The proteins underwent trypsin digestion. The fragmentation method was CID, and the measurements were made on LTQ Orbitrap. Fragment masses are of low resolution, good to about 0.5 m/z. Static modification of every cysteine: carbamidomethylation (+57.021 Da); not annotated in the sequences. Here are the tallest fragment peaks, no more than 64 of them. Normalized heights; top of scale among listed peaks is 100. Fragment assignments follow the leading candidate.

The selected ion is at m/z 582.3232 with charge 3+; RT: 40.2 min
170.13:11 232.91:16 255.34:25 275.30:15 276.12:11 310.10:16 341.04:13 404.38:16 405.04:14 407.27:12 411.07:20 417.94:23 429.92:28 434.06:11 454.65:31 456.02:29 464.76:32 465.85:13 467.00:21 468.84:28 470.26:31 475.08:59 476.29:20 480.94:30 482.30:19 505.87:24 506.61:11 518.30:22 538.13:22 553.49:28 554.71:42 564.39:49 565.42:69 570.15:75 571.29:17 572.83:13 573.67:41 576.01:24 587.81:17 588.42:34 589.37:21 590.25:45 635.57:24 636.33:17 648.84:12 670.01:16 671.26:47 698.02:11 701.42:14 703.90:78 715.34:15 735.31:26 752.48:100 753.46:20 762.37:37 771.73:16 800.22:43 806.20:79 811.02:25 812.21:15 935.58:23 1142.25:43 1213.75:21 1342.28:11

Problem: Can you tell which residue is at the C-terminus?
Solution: Lysine, written K.

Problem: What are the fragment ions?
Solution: b3^2 = 170.13; b8^2 = 470.26; y4 = 475.08; b9^2 = 505.87; b10-H2O^2 or y5-H2O = 570.15; y5 or y10^2 = 588.42; b11^2 = 635.57; b12^2 = 671.26; y12^2 = 703.90; y6 = 735.31; y13^2 = 752.48; b14^2 = 800.22; y7 = 806.20

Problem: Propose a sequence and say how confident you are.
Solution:
1) LKPTEELQAFLAEQK | very high

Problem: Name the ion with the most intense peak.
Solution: m/z 752.48 = y13^2; the last 13 residues (PTEELQAFLAEQK), charge 2+.

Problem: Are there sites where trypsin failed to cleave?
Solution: No missed sites.

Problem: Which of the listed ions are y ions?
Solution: y4, y6, y7, y12 and y13.

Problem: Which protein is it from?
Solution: tRNA uridine 5-carboxymethylaminomethyl modification enzyme MnmG (mnmG, A0A2T5IIG2), residues 488 to 502.